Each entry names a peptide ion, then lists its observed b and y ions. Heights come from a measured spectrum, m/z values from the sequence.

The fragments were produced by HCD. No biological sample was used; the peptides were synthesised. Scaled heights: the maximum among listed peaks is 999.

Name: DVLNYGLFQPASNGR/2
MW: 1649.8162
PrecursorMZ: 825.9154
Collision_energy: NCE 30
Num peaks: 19
175.12 63 y1
215.10 304 b2
232.14 53 y2
328.19 128 b3
346.18 64 y3
433.22 77 y4
442.23 145 b4
601.31 999 y6
605.29 153 b5
605.30 153 y11(2+)
662.31 65 b6
729.36 353 y7
775.40 44 b7
876.43 600 y8
989.52 160 y9
1046.54 797 y10
1209.60 304 y11
1323.64 156 y12
1436.73 14 y13

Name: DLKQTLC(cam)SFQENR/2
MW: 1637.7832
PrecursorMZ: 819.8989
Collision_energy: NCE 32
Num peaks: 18
175.12 235 y1
229.12 66 b2
289.16 256 y2
357.21 109 b3
418.20 89 y3
485.27 287 b4
546.26 141 y4
547.27 25 b9(2+)
586.32 105 b5
693.33 136 y5
699.40 47 b6
705.84 491 y11(2+)
762.39 113 y12(2+)
780.36 386 y6
940.39 750 y7
1053.48 493 y8
1154.53 999 y9
1282.58 612 y10

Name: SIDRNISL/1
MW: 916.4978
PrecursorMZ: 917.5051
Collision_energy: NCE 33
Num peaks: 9
201.12 122 b2
219.13 23 y2
316.15 85 b3
472.25 477 b4
586.29 262 b5
602.36 999 y5
699.38 197 b6
717.39 143 y6
786.41 234 b7

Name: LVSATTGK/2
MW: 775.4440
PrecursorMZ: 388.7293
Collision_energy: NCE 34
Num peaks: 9
147.11 999 y1
204.13 312 y2
213.16 147 b2
305.18 345 y3
371.23 39 b4
406.23 162 y4
477.27 44 y5
564.30 638 y6
663.37 126 y7

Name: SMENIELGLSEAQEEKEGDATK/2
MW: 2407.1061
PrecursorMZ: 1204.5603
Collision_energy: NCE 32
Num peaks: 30
147.11 46 y1
219.08 169 b2
248.16 52 y2
319.20 159 y3
348.12 136 b3
462.17 356 b4
491.25 139 y5
575.25 289 b5
620.29 144 y6
704.29 164 b6
711.32 44 y13(2+)
748.38 188 y7
817.38 78 b7
852.92 84 y16(2+)
874.40 96 b8
877.43 95 y8
917.44 55 y17(2+)
973.98 44 y18(2+)
987.48 35 b9
1006.47 139 y9
1031.00 49 y19(2+)
1134.53 94 y10
1205.56 999 y11
1274.59 46 b12
1334.61 112 y12
1421.64 368 y13
1534.72 98 y14
1591.74 454 y15
1704.83 199 y16
1833.87 134 y17

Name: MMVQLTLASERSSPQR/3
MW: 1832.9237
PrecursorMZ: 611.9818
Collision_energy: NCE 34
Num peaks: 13
175.12 792 y1
263.09 274 b2
509.26 69 y9(2+)
565.80 117 y10(2+)
616.32 440 y11(2+)
672.87 671 y12(2+)
674.34 106 b12(2+)
717.86 78 b13(2+)
736.89 981 y13(2+)
786.43 999 y14(2+)
851.95 361 y15(2+)
859.44 73 y7
1017.51 77 y9